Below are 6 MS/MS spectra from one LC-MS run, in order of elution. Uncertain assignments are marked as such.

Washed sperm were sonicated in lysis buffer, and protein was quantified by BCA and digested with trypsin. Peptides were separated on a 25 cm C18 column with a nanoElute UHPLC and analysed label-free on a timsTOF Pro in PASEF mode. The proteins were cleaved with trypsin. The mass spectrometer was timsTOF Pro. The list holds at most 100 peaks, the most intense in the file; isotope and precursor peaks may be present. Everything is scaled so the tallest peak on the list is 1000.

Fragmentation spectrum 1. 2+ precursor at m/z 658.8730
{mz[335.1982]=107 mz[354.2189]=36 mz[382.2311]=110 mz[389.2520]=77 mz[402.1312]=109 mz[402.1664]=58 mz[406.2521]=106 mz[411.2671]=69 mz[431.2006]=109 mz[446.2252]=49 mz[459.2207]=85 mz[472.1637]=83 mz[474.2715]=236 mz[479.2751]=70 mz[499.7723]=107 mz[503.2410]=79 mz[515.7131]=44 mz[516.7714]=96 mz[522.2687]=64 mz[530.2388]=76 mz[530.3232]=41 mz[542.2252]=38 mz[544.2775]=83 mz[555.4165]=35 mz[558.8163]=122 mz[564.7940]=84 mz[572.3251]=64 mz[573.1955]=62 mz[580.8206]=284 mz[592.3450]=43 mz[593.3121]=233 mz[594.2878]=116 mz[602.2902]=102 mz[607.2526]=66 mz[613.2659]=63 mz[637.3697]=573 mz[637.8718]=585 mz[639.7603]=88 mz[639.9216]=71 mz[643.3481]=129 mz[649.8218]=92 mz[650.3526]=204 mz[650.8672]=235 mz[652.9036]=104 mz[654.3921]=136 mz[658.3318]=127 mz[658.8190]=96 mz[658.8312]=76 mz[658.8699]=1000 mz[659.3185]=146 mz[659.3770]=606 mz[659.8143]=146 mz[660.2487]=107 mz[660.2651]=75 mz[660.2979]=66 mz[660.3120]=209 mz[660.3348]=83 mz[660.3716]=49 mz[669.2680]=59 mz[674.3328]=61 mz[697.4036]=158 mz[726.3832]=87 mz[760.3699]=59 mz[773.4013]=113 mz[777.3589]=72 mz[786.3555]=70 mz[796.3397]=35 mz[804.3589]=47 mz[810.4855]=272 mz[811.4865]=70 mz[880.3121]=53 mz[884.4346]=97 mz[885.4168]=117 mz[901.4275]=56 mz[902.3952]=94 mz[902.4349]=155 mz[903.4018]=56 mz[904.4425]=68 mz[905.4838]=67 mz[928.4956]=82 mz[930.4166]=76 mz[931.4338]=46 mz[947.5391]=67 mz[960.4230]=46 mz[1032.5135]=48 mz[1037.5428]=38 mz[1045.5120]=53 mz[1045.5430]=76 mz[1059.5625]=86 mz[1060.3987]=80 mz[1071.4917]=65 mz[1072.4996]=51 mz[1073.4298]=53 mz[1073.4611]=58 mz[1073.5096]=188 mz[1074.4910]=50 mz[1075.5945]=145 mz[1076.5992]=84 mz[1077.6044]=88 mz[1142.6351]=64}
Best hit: LQQHLHK[+43.0058]TLR (low, 40%); else another sequence or form (low, 60%)
Annotation: 389.2520 y3, 474.2715 y7 2+, 650.3526 p-NH3 2+, 658.8699 p 2+, 659.3770 p 2+ M+1, 697.4036 y5, 810.4855 y6, 811.4865 y6 M+1, 928.4956 b7, 947.5391 y7, 1075.5945 y8, 1076.5992 y8 M+1, 1077.6044 y8 M+2, 1142.6351 b9

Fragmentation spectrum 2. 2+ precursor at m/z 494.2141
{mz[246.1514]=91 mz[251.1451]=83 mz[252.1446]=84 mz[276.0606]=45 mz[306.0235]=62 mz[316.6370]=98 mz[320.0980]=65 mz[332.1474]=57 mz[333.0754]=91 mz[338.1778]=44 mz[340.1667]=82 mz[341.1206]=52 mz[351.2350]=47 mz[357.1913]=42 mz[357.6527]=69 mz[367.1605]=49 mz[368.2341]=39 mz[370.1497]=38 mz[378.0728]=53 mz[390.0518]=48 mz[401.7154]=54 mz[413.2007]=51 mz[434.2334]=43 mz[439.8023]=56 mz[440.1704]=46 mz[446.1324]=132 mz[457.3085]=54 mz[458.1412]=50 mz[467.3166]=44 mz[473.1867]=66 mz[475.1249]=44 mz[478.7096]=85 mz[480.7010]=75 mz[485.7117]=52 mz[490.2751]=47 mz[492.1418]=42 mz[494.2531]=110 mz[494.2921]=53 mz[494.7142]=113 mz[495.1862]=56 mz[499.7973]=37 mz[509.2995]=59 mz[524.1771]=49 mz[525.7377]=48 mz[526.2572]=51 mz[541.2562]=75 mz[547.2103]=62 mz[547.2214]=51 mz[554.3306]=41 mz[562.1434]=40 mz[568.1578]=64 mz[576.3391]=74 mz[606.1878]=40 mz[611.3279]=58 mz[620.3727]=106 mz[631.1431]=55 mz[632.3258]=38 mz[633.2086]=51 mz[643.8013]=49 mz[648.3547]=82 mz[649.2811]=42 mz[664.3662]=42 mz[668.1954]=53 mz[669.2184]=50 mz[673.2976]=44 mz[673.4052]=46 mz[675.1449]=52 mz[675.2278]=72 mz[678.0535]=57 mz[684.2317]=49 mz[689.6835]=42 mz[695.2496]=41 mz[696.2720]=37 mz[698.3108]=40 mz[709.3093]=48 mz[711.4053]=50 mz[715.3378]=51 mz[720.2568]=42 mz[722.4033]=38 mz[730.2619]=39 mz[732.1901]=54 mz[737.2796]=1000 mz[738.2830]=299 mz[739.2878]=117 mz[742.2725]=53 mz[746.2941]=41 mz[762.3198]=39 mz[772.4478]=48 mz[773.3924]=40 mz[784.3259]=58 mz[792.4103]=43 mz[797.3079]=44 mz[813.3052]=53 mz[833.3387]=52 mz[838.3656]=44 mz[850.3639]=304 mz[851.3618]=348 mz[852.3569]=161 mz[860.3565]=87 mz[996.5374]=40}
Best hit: HLSC[+57.0215]DEAR (fairly high, 95%)
Chemical formula: C38H62N14O15S
Monoisotopic mass: 986.4240 Da
Annotation: 246.1514 y2, 251.1451 b2, 338.1778 b3, 473.1867 y4-NH3, 720.2568 y6-NH3, 737.2796 y6, 738.2830 y6 M+1, 739.2878 y6 M+2, 742.2725 b6, 813.3052 b7, 833.3387 y7-NH3, 850.3639 y7

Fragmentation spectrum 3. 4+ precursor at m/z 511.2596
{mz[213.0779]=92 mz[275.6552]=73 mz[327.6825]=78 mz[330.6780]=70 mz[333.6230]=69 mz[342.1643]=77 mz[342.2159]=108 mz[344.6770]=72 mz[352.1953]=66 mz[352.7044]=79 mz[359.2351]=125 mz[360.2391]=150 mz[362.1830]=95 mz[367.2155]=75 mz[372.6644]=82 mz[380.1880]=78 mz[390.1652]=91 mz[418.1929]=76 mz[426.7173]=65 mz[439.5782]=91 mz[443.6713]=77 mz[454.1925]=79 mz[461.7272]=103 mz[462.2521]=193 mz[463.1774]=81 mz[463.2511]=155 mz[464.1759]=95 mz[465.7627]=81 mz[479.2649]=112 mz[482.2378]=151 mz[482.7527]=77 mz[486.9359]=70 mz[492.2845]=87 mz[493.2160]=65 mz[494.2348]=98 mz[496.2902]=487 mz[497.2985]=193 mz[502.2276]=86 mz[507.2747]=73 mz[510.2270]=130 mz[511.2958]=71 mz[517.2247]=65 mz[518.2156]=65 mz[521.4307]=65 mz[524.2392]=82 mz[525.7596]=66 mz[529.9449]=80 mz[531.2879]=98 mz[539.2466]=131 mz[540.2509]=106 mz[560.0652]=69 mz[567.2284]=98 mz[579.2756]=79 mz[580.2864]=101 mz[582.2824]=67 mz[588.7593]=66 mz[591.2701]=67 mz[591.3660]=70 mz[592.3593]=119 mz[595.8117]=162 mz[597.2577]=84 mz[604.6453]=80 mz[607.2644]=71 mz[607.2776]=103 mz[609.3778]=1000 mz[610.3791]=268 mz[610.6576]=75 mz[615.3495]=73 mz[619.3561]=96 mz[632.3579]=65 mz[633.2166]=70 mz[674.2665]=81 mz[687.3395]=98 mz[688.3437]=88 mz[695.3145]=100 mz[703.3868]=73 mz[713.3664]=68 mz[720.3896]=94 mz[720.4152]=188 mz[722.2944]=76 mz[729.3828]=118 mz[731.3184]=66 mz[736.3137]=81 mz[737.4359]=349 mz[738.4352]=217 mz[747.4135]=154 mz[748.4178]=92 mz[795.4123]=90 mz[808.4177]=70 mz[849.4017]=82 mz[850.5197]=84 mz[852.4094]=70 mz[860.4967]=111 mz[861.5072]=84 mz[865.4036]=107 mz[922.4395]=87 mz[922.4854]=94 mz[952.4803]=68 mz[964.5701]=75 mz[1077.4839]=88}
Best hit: NPDKEHLENN[+0.9840]LQIHLAR (low, 40%); else N[+0.9840]PDKEHLENNLQIHLAR (very low, 35%); else NPDKEHLENNLQIHLAR via the M+1 peak (very low, 10%); else NPDKEHLEN[+0.9840]NLQIHLAR (very low, 5%)
A deamidated peptide is hard to tell from a heavier isotope of the unmodified one.
Annotation, assuming the first: 342.2159 y3-NH3, 359.2351 y3, 380.1880 int EHL, 479.2649 y4-NH3, 482.2378 b8 2+, 482.7527 y16 4+, 486.9359 y12 3+, 494.2348 int HLEN, 496.2902 y4, 497.2985 y4 M+1, 510.2270 int DKEH, 529.9449 y13 3+, 539.2466 b9 2+, 567.2284 b5-NH3, 592.3593 y5-NH3, 595.8117 y10-H2O 2+, 607.2776 int PDKEH, 609.3778 y5, 610.3791 y5 M+1, 720.4152 y6-NH3, 737.4359 y6, 738.4352 y6 M+1, 850.5197 y7, 1077.4839 b9

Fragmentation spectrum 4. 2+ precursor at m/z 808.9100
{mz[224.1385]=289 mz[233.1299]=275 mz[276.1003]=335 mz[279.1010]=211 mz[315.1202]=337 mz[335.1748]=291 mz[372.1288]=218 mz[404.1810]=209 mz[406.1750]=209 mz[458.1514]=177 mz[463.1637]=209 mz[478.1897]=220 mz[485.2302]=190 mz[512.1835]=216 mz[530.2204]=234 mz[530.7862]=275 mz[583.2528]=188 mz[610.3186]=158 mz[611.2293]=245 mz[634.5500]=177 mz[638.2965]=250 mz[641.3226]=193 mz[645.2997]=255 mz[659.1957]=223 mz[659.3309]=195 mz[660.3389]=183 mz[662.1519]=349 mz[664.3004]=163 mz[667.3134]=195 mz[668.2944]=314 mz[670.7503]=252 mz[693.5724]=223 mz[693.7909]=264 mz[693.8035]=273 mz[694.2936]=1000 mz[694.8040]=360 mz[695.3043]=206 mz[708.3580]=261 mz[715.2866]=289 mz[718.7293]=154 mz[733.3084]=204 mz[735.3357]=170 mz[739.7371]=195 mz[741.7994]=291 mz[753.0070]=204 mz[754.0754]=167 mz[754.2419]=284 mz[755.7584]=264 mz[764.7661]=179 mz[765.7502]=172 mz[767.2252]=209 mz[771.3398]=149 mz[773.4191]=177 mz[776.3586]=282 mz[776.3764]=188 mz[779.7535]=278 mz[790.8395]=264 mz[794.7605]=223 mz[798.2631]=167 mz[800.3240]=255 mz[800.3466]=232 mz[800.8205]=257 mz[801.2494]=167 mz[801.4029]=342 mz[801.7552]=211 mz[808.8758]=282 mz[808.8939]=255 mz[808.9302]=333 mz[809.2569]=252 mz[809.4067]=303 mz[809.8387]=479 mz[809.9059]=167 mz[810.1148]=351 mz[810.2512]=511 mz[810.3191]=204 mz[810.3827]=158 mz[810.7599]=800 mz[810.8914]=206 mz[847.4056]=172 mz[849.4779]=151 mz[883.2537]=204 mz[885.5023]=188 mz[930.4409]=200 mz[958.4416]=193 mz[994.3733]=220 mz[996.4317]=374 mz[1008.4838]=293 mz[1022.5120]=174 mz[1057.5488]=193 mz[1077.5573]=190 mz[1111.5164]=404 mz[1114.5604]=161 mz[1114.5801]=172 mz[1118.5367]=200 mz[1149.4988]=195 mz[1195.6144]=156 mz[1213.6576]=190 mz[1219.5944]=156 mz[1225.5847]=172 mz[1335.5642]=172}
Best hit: SGSTAVGVLISPQHTY (medium, 75%); else another sequence or form (very low, 25%)
Annotation: 404.1810 b5, 485.2302 b6-H2O, 641.3226 b8-H2O, 645.2997 y5, 659.3309 b8, 885.5023 b10, 1057.5488 y9, 1114.5801 y10, 1213.6576 y11

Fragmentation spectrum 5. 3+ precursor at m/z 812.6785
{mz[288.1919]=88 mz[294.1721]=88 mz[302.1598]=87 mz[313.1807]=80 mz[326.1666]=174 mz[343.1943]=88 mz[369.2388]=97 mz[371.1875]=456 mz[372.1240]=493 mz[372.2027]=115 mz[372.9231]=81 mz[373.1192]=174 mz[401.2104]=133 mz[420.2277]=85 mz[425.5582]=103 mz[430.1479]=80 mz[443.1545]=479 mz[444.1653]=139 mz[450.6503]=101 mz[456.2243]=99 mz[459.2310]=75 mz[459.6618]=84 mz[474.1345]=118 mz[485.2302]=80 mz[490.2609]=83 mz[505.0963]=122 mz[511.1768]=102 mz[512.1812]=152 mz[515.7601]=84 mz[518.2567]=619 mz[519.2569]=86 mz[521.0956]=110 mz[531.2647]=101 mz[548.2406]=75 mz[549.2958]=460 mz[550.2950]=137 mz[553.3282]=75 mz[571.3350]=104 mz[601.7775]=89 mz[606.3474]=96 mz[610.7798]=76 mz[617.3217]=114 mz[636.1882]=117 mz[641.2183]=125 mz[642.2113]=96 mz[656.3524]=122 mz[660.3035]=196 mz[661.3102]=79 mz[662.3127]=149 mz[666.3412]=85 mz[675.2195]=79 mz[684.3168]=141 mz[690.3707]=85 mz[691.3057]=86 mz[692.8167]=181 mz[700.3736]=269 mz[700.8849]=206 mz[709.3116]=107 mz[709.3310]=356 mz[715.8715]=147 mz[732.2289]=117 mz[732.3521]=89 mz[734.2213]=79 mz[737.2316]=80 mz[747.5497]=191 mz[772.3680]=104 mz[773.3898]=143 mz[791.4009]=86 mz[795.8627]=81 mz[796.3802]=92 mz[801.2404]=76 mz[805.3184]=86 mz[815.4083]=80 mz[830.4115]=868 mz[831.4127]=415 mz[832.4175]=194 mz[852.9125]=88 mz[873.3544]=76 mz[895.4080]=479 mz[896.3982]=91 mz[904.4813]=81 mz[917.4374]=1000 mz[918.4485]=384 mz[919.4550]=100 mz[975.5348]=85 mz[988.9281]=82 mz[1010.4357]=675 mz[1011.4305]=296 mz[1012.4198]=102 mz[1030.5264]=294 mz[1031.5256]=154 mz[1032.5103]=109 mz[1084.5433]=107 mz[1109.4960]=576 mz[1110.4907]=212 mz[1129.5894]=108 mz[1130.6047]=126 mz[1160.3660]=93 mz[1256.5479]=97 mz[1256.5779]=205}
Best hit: C[+39.9949]VEAC[+57.0215]EC[+57.0215]NPGFVLSGLEC[+57.0215]VPR (medium, 70%); else another sequence or form (very low, 30%)
Annotation: 372.1240 b3, 443.1545 b4, 459.2310 y8 2+, 515.7601 y9 2+, 531.2647 y4, 660.3035 y5, 661.3102 y5 M+1, 715.8715 y13 2+, 732.2289 b6, 773.3898 y6, 830.4115 y7, 831.4127 y7 M+1, 832.4175 y7 M+2, 852.9125 y15 2+, 917.4374 y8, 918.4485 y8 M+1, 919.4550 y8 M+2, 988.9281 y17-NH3 2+, 1030.5264 y9, 1031.5256 y9 M+1, 1129.5894 y10, 1160.3660 b10

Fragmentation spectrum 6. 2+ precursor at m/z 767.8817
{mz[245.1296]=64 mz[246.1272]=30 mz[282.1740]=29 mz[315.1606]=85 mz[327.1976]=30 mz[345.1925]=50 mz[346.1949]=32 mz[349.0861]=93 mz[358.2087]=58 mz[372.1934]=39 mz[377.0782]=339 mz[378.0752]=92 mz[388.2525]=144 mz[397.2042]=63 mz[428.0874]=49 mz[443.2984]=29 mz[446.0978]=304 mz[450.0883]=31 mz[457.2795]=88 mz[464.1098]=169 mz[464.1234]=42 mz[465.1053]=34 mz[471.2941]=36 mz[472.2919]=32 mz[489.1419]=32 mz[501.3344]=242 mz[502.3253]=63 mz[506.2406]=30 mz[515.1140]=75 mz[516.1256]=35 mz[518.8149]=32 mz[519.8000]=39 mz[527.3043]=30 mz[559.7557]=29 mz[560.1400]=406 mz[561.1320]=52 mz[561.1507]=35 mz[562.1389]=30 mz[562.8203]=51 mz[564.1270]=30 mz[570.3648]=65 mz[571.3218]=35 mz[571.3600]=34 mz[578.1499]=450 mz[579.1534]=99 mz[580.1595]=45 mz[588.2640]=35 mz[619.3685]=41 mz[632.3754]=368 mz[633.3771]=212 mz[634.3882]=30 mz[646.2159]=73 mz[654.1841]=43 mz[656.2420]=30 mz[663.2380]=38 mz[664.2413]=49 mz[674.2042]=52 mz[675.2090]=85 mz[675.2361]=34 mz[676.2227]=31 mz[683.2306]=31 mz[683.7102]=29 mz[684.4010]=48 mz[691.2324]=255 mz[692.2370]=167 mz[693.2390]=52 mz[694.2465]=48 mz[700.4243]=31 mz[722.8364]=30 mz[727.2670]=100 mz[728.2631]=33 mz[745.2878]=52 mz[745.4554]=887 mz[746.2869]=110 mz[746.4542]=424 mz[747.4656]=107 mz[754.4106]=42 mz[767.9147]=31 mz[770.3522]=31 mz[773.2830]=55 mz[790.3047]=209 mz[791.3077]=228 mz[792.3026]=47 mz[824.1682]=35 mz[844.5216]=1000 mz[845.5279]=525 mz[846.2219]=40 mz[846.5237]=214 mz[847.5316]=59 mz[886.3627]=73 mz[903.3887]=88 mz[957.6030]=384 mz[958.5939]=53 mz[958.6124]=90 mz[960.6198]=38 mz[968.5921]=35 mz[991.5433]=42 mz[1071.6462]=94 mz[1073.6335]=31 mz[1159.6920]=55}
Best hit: no peptide assigned